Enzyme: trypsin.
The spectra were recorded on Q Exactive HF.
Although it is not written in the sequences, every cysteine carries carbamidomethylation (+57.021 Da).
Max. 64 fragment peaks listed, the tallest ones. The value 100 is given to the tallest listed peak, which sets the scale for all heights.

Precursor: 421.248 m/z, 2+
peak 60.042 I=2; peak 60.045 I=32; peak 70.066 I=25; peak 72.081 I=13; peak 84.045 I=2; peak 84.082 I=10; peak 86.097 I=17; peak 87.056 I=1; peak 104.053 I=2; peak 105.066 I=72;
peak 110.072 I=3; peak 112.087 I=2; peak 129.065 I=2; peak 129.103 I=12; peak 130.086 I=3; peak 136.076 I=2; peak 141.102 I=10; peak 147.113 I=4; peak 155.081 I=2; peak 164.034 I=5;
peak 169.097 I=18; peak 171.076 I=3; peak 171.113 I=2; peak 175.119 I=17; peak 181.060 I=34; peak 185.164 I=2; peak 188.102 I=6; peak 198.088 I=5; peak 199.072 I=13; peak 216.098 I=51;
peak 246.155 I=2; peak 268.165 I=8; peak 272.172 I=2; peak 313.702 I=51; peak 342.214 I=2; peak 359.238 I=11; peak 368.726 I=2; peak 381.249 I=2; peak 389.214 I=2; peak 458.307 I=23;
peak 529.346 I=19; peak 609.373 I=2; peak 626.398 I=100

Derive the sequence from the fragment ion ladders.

Converting the precursor at m/z 421.248 (2+) to neutral mass gives 840.481 Da.

We read the y series from the C-terminus, starting from water plus a proton (19.018):
y1 175.119: +156.101 = R
y2 246.155: +71.036 = A
y3 359.238: +113.083 = L/I
y4 458.307: +99.069 = V
y5 529.346: +71.039 = A
y6 626.398: +97.052 = P
MH+ exceeds the last y ion by 215.09, corresponding to a gap that may be N + T, or Q + S (this step gives no order)

Sequence with mass gaps: {215.09}PAVLAR. Each L may be isoleucine.

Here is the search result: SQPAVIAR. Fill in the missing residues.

215.09 = SQ (calculated 215.091)
Total: 840.482 Da calculated, 840.481 Da from the precursor.

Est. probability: 0.99
Peak labels: 175.119 = y_1; 246.155 = y_2; 359.238 = y_3; 458.307 = y_4; 529.346 = y_5; 626.398 = y_6; 313.702 = y_6^2; 216.098 = b_2; 342.214 = y_3-17; 609.373 = y_6-17; 198.088 = b_2-18; 199.072 = b_2-17; 60.045 = a_1; 188.102 = a_2; 141.102 = internal PA-28; 169.097 = internal PA; 171.113 = internal AV; 268.165 = internal PAV; 381.249 = internal PAVI; 70.066 = P immonium; 72.081 = V immonium; 84.045 = Q-17 immonium; 86.097 = L/I immonium; 112.087 = R-17 immonium